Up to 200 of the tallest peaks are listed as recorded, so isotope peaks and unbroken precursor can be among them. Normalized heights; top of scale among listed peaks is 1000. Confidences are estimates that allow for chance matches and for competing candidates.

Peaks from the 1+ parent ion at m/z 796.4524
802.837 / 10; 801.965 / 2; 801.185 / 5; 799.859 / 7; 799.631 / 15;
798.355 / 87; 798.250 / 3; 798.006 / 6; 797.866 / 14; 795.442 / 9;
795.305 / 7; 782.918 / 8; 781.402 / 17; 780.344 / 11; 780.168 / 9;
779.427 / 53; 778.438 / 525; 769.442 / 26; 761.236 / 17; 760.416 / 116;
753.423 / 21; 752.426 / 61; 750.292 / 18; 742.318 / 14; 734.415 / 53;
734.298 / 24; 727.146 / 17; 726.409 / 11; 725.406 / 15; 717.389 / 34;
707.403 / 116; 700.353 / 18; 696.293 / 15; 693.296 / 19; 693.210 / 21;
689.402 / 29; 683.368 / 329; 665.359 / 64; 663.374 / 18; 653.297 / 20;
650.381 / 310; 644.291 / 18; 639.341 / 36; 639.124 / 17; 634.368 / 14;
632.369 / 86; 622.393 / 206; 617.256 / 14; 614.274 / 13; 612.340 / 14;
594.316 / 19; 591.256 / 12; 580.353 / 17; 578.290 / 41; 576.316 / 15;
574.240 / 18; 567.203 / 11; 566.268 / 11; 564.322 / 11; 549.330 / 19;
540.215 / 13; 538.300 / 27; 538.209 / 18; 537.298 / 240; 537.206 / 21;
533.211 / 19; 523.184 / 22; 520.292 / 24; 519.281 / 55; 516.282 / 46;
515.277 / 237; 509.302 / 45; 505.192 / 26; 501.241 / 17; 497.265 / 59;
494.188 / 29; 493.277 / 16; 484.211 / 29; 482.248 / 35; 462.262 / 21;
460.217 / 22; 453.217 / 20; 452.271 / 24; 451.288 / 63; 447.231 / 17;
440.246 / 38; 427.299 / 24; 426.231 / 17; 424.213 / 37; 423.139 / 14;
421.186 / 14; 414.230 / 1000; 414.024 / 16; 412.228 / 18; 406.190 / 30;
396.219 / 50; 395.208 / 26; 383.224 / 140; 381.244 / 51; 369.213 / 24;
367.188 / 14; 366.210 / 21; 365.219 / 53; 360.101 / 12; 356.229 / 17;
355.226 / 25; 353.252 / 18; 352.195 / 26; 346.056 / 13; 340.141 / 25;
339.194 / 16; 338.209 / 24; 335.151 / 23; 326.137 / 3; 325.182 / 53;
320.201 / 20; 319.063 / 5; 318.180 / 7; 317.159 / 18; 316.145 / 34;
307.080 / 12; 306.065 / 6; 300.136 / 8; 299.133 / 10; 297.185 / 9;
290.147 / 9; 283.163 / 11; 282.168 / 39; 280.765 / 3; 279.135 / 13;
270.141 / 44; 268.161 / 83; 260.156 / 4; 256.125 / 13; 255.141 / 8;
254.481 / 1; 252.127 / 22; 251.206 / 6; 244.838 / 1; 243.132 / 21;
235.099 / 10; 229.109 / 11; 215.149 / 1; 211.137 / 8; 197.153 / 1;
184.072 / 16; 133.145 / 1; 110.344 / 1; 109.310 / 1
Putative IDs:
1) IPATPGIGA, probability 0.99
Mods: none | Formula: C36H61N9O11 | Matched intensity: 62% | Bonds covered: 6 of 8 | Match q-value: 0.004 | Observed mass: 795.445 Da
Marked peaks:
414.230 y5
778.438 precursor-18
683.368 y8
650.381 b7
537.298 b6
515.277 y6
622.393 a7
383.224 b4
707.403 b8
632.369 b7-18
268.161 int PGI
665.359 y8-18
497.265 y6-18
779.427 precursor-17
325.182 int PGIG
365.219 b4-18
516.282 y6 isotope
509.302 a6
270.141 int PAT
424.213 int PATPG
538.300 b6 isotope
355.226 a4
369.213 int TPGI
252.127 int PAT-18
462.262 b5-18
367.188 int PATP
256.125 int TPG
260.156 y3

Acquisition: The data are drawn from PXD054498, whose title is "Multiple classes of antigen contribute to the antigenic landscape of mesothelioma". The sample comes from Homo sapiens. Peptides analyzed as is, no protease digest. Run on Bruker Daltonics timsTOF series.